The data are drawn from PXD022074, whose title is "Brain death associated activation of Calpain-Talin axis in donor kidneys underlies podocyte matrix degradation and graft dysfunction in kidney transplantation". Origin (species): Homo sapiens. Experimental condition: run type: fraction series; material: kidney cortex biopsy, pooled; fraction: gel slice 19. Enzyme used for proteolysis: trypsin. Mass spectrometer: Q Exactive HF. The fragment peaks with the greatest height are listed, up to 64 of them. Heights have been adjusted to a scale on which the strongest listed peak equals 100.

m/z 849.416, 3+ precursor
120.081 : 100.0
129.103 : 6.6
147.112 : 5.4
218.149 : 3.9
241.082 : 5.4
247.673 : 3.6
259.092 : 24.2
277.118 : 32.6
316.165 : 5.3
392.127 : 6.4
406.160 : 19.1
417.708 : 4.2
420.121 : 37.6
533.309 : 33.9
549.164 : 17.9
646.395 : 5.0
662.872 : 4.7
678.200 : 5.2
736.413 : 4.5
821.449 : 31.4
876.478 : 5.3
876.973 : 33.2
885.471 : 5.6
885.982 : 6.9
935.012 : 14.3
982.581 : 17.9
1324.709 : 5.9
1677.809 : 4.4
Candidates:
1) C[+39.9949]EFEEVQGFLDQVAHKLPFAAK (likely, 70%)
Measured neutral mass: 2545.226 Da
Marked peaks: 120.081 = Imm-F, 129.103 = y1-H2O, 147.112 = y1, 218.149 = y2, 241.082 = int. EE-H2O, 259.092 = int. EE, 277.118 = int. EF, 316.165 = int. PFA, 392.127 = a3, 406.160 = int. EFE, 420.121 = b3, 533.309 = y5, 549.164 = b4, 646.395 = y6, 662.872 = y12(2+), 678.200 = b5, 821.449 = y15(2+), 876.478 = y16-H2O(2+), 876.973 = y16-NH3(2+), 885.471 = y16(2+), 935.012 = y17(2+), 982.581 = y9